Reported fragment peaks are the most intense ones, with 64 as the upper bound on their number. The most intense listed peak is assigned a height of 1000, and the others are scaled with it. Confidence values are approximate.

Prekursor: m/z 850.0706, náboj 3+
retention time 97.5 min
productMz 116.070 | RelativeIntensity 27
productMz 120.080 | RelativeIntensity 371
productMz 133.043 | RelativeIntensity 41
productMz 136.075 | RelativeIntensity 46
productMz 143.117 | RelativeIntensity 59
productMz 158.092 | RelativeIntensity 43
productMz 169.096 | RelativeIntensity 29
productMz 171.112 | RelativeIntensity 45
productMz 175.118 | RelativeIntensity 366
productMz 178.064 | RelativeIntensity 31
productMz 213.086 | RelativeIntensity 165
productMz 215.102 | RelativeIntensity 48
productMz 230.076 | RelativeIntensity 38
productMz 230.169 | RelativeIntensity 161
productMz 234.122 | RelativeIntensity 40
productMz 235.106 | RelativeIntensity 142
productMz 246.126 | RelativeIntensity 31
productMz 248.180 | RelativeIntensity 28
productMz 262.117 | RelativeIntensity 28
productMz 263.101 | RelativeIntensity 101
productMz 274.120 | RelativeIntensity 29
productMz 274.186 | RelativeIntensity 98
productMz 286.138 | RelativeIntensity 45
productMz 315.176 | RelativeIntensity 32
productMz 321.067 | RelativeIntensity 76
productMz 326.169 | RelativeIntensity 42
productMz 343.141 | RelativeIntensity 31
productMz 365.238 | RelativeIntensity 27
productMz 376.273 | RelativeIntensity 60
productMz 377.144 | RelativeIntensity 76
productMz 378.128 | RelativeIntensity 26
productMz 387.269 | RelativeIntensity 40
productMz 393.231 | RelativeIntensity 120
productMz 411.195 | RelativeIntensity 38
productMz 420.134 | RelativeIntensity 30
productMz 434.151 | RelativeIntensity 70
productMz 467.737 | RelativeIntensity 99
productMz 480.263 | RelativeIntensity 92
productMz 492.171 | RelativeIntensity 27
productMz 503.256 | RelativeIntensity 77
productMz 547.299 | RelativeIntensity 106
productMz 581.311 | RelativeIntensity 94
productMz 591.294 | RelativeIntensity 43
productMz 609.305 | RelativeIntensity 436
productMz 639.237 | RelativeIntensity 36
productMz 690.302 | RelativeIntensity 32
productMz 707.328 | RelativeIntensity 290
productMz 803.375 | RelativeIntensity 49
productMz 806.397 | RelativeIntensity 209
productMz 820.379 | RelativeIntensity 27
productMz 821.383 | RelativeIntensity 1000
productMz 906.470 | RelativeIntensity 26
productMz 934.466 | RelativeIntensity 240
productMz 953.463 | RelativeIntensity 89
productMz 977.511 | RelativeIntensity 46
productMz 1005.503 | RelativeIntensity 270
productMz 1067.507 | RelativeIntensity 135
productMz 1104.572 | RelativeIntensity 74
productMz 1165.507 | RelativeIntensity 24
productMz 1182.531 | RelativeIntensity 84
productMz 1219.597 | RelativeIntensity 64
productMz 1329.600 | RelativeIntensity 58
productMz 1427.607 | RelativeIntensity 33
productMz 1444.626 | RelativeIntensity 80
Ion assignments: 175.118 is y1 +R; 274.186 is y2 +V; 387.269 is y3 +L; 547.299 is y4 +C[Carbamidomethyl]; 707.328 is y5 +C[Carbamidomethyl]; 806.397 is y6 +V; 953.463 is y7 +F; 1067.507 is y8 +N; 1182.531 is y9 +D; 1329.600 is y10 +F; 1444.626 is y11 +D; 393.231 is b1 +[TMT6plex]-Y; 480.263 is b2 +S; 609.305 is b3 +E; 821.383 is b5 +PD; 934.466 is b6 +L; 1005.503 is b7 +A; 1104.572 is b8 +V; 1219.597 is b9 +D; 158.092 is y1-NH3; 690.302 is y5-NH3; 1165.507 is y9-NH3; 1427.607 is y11-NH3; 591.294 is b3-H2O; 803.375 is b5-H2O; 365.238 is a1; 581.311 is a3; 906.470 is a6; 977.511 is a7; 143.117 is internal AV-CO; 171.112 is internal AV; 213.086 is internal PD; 215.102 is internal VD; 230.076 is internal DN; 234.122 is internal NF-CO; 235.106 is internal DF-CO; 246.126 is internal C[Carbamidomethyl]L-CO; 262.117 is internal NF; 263.101 is internal DF; 274.120 is internal C[Carbamidomethyl]L; 286.138 is internal AVD; 321.067 is internal C[Carbamidomethyl]C[Carbamidomethyl]; 326.169 is internal PDL; 377.144 is internal FDN; 378.128 is internal DFD; 420.134 is internal VC[Carbamidomethyl]C[Carbamidomethyl]; 434.151 is internal C[Carbamidomethyl]C[Carbamidomethyl]L; 492.171 is internal DFDN; 120.080 is imm F; 133.043 is imm C(cam); 136.075 is imm Y; 230.169 is intact tag
Top hit: [TMT6plex]-YSEPDLAVDFDNFVC[Carbamidomethyl]C[Carbamidomethyl]LVR
Estimated probability: 0.99
Modified residues: a TMT 6/10/11-plex tag on the N-terminus, carbamidomethylation on C15 and carbamidomethylation on C16
Molecular formula: C110[13C]4H171N26[15N]O35S2
Monoisotopic mass: 2547.1977 Da
Error: -3.0 ppm
Explained intensity: 92%
Bond coverage: 17 of 18
From protein: Calpain-1 catalytic subunit (Capn1, O35350)
Protein positions: 662-680

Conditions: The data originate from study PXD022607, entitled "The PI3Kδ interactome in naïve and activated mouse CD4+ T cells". This one is from Mus musculus. Conditions of this sample: material: CD4+ T cell blasts; extract: streptavidin affinity purification; mixed: p110δ-AviTag vs control pull-down, unstimulated vs TCR-stimulated. Proteins were subjected to digestion with trypsin. Run on Q Exactive Plus, fragmented with HCD.